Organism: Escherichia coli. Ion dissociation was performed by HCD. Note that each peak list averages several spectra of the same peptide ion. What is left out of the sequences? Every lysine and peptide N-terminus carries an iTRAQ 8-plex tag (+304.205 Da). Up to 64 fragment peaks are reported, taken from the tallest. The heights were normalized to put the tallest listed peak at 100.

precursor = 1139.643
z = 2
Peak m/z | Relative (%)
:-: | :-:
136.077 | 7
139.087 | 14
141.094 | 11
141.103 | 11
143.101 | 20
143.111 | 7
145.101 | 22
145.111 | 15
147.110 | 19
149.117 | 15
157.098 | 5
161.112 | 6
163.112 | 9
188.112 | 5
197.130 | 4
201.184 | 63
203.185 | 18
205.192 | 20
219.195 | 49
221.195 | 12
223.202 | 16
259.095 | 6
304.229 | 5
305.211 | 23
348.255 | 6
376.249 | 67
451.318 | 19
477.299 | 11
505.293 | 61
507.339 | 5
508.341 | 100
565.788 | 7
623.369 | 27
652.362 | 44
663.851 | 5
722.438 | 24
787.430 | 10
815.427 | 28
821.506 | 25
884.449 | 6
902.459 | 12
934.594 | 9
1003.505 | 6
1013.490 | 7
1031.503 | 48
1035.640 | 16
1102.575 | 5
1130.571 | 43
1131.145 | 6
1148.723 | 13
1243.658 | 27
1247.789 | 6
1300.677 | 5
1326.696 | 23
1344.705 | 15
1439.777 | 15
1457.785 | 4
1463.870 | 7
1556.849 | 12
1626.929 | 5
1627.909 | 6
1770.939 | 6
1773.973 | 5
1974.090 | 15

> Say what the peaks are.
y(1) +K 451.318; y(2) +G 508.341; y(3) +D 623.369; y(4) +V 722.438; y(5) +V 821.506; y(6) +I 934.594; y(7) +T 1035.640; y(8) +L 1148.723; y(9) +V 1247.789; y(11) +SE 1463.870; y(12) +Y 1626.929; b(1) +A 376.249; b(2) +E 505.293; b(3) +F 652.362; b(4) +Y 815.427; b(5) +S 902.459; b(6) +E 1031.503; b(7) +V 1130.571; b(8) +L 1243.658; b(9) +T 1344.705; b(10) +I 1457.785; b(11) +V 1556.849; b(13) +VD 1770.939; b(5)-H2O 884.449; b(6)-H2O 1013.490; b(9)-H2O 1326.696; b(10)-H2O 1439.777; a(1) 348.255; a(2) 477.299; a(4) 787.430; a(6) 1003.505; a(7) 1102.575; immonium Y 136.077; cleaved tag 305.211; y(12) 13C 1627.909

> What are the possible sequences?
AEFYSEVLTIVVDGK (prob. 99%)

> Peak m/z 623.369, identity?
m/z 623.369 corresponds to y(3), i.e. the last 3 residues (DGK), charge 1+.